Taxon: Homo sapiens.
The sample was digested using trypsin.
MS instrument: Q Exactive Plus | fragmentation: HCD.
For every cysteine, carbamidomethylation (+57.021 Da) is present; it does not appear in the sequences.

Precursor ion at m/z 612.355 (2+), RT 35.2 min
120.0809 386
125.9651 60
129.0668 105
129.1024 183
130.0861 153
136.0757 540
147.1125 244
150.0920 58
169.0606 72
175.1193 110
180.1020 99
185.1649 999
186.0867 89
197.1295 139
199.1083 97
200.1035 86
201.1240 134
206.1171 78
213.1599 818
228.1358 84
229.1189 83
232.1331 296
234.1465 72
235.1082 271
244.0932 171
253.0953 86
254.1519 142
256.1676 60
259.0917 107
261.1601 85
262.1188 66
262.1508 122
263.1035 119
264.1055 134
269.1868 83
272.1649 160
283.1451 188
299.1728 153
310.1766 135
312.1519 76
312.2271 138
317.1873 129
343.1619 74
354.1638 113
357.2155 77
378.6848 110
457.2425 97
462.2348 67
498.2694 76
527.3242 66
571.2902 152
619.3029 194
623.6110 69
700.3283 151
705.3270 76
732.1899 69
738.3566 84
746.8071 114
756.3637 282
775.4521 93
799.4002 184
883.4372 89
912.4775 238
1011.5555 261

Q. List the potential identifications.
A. VIVLVENFYK
Confidence: 99%
Alternatives: n/a

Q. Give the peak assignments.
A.
120.08: imm F
129.10: y1-H2O
130.09: y1-NH3
136.08: imm Y
147.11: y1
185.16: a2
201.12: int VE-CO
213.16: b2
229.12: int VE
244.09: int EN
262.12: int NF
310.18: y2
312.23: b3
343.16: int VEN
457.24: y3
571.29: y4
700.33: y5
799.40: y6
912.48: y7
1011.56: y8

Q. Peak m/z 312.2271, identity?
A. Ion b3 is the peak at m/z 312.2271: the first 3 residues (VIV), charge 1+.